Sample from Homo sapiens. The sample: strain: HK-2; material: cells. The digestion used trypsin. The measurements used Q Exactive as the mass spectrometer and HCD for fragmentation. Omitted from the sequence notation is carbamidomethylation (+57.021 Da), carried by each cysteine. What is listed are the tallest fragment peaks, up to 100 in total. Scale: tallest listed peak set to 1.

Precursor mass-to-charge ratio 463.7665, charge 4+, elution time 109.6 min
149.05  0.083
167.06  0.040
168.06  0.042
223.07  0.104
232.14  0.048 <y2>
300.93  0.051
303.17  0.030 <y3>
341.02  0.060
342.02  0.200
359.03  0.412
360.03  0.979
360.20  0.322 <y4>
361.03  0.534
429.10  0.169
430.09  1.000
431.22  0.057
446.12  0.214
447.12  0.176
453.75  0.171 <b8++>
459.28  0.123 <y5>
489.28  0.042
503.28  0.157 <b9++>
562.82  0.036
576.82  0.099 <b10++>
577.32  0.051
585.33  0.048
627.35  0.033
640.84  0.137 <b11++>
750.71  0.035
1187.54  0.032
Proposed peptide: DRVGLIHDVFQLVGAGR
Chance of being right: 0.99
Runners-up: none
Modified residues: none
Calculated mass: 1851.0115 Da
Mass error: +13.7 ppm
Explained intensity: 20%
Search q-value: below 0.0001
Order not shown by the fragments: D1-D8, G16-R17